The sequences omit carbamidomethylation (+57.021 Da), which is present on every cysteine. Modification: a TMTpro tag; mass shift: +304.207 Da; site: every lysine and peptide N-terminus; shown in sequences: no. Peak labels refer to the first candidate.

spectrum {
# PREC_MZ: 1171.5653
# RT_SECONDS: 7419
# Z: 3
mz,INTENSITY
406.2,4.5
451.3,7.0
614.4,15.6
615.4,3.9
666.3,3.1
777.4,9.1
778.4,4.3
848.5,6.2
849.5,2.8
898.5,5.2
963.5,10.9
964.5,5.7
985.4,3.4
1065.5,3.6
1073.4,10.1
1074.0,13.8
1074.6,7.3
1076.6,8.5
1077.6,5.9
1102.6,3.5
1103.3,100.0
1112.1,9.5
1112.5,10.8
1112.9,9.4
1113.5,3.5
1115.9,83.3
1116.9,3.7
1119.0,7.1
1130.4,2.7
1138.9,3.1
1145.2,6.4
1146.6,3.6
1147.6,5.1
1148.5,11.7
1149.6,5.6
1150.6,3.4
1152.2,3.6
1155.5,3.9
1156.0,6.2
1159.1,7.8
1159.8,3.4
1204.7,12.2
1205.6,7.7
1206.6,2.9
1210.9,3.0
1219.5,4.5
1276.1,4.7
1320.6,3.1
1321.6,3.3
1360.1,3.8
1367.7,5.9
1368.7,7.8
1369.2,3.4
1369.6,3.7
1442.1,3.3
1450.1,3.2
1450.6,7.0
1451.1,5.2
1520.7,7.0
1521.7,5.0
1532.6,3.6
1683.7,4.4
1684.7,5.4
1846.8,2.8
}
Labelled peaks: 451.3 y1+ | 614.4 y2+ | 777.4 y3+ | 848.5 y4+ | 963.5 y5+ | 1076.6 y6+ | 1147.6 y7+ | 1204.7 y8+ | 1367.7 y9+ | 406.2 b1+ | 666.3 b3+ | 898.5 b5+ | 985.4 b6+ | 1148.5 b7+ | 1205.6 b8+ | 1320.6 b9+ | 1520.7 b11+ | 1683.7 b12+ | 1846.8 b13+ | 1074.0 b16++ | 1368.7 b22++ | 1450.1 b23++ | 615.4 y2+ iso1 | 778.4 y3+ iso1 | 849.5 y4+ iso1 | 964.5 y5+ iso1 | 1077.6 y6+ iso1 | 1149.6 b7+ iso1 | 1206.6 b8+ iso1 | 1521.7 b11+ iso1 | 1684.7 b12+ iso1
Assignment: TPYTMSYGDSLYYNNAYGALDAYYK
How sure: 0.99
Calculated monoisotopic mass: 3511.6779 Da
From protein: RNA-binding protein 4 (RBM4, Q9BWF3)
Protein positions: 199-223

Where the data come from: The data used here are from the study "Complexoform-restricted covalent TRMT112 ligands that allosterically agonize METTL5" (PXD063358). The material is from Homo sapiens. Chemical proteomic (activity-based protein profiling) study of bicyclopyrrolidine acrylamide stereoprobes to find proteins they engage stereoselectively in human cancer cells, leading to a TRMT112 ligand that acts only in the METTL5 complex. These runs are fractions of one TMT multiplex from protein-directed ABPP in Ramos cells pretreated with non-alkyne competitors or DMSO and then with stereomatched alkyne probes. Experimental condition: strain: Ramos; material: cells; extract: streptavidin enrichment of probe-labelled proteins (protein-directed ABPP); method: TMT multiplex, MS3, Orbitrap; multiplexed conditions: DMSO or competitors FWG-1A, FWG-1B, FWG-2A, FWG-2B (50 µM, 3 h) followed by alkyne probes FWG-3A, FWG-3B, FWG-4A, FWG-4B (10 µM, 1 h); fraction: 09. Digestion protease: trypsin. MS2 fragmentation method: CID. Fragments were measured at unit resolution, so match them within 0.5 m/z.